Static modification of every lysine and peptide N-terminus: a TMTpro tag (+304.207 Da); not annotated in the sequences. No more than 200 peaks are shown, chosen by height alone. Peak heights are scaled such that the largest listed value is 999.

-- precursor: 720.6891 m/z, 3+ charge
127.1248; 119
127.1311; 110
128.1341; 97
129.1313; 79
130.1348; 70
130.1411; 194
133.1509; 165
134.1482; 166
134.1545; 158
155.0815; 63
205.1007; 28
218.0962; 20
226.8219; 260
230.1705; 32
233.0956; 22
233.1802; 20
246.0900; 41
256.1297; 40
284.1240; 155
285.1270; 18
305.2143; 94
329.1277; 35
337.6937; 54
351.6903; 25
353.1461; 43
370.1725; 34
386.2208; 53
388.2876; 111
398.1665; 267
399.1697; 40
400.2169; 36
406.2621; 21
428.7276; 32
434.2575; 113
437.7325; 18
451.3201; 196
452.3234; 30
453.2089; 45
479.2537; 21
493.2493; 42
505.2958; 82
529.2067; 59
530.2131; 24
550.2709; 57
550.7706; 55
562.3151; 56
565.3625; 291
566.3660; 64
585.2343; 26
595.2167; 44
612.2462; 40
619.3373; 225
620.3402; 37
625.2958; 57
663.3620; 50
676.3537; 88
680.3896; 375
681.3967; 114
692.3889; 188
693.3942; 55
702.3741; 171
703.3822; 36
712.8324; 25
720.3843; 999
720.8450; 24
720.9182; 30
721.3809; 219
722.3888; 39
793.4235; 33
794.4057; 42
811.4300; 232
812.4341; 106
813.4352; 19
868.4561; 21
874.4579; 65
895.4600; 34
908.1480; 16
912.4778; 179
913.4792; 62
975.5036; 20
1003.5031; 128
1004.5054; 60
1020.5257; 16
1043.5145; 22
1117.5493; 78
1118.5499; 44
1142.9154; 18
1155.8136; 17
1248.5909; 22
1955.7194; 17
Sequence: EAGGTPGENMTMDNK, probability 0.99
Modified residues: only the fixed ones; Calculated monoisotopic mass: 2159.0484 Da; Precursor error: -1.4 ppm; Bond coverage: 12 of 14; Order not fixed by the main ion series: T5-G7
Identified fragments: 127.1248 reporter ion, 127.1311 reporter ion, 128.1341 reporter ion, 129.1313 reporter ion, 130.1348 reporter ion, 130.1411 reporter ion, 133.1509 reporter ion, 134.1482 reporter ion, 134.1545 reporter ion, 155.0815 int. PG, 205.1007 int. MT-CO, 218.0962 int. NM-CO, 233.0956 int. MT, 246.0900 int. NM, 256.1297 int. GTP, 284.1240 int. PGE, 285.1270 int. PGE iso1, 305.2143 tag ion, 398.1665 int. PGEN, 399.1697 int. PGEN iso1, 406.2621 a1+, 434.2575 b1+, 451.3201 y1+, 452.3234 y1+ iso1, 505.2958 b2+, 529.2067 int. PGENM, 530.2131 int. PGENM iso1, 562.3151 b3+, 565.3625 y2+, 566.3660 y2+ iso1, 619.3373 b4+, 620.3402 b4+ iso1, 663.3620 y3-NH3+, 680.3896 y3+, 681.3967 y3+ iso1, 702.3741 b5-H2O+, 703.3822 b5-H2O+ iso1, 793.4235 y4-H2O+, 794.4057 y4-NH3+, 811.4300 y4+, 812.4341 y4+ iso1, 813.4352 y4+ iso2, 874.4579 b7+, 895.4600 y5-NH3+, 912.4778 y5+, 913.4792 y5+ iso1, 975.5036 a8+, 1003.5031 b8+, 1004.5054 b8+ iso1, 1043.5145 y6+, 1117.5493 b9+, 1118.5499 b9+ iso1, 1248.5909 b10+

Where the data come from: Cleaved with trypsin. Mass spectrometer used: Orbitrap Fusion Lumos.